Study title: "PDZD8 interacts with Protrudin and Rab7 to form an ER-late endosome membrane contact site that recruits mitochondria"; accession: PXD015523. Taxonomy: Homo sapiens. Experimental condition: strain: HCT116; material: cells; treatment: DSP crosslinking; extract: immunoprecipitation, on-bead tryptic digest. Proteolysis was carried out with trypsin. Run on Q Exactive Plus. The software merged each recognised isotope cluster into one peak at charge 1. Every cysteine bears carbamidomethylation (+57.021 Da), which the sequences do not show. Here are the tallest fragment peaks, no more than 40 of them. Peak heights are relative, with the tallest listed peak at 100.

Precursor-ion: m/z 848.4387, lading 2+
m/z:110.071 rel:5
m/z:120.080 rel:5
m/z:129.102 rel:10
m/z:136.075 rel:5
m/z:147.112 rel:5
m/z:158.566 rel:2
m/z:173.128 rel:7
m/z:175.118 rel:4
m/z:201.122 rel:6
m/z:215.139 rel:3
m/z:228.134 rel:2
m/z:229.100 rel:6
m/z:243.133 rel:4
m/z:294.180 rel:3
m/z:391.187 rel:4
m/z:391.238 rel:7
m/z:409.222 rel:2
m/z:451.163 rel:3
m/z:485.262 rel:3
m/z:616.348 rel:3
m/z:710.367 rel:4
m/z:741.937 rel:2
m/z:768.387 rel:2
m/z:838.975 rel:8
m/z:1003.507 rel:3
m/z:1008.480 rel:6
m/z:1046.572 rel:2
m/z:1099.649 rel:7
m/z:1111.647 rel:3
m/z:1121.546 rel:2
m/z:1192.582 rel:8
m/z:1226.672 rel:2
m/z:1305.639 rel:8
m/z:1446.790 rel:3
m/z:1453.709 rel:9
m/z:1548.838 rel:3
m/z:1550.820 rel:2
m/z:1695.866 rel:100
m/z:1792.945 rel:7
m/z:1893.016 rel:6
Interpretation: YLNIALWCRDPFK (99%)
Mods: only the fixed ones
Calculated mass: 1694.8603 Da
Error: +1.5 ppm
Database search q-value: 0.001
From protein: PDZ domain-containing protein 8 (PDZD8, Q8NEN9)
Protein positions: 710-722
Species: Homo sapiens
Observed mass: 1694.863 Da
Stretches of unproven order: Y1-L2, N3-I4, W7-D10
Peak assignments: parent (1695.866), y1-H2O (129.102), b10 (1305.639), y9 (1192.582), y3 (391.238), y7 (1008.480), immonium Y (136.075), y1 (147.112), immonium F (120.080), y11 2+ (710.367), y2 (294.180), y8 (1121.546)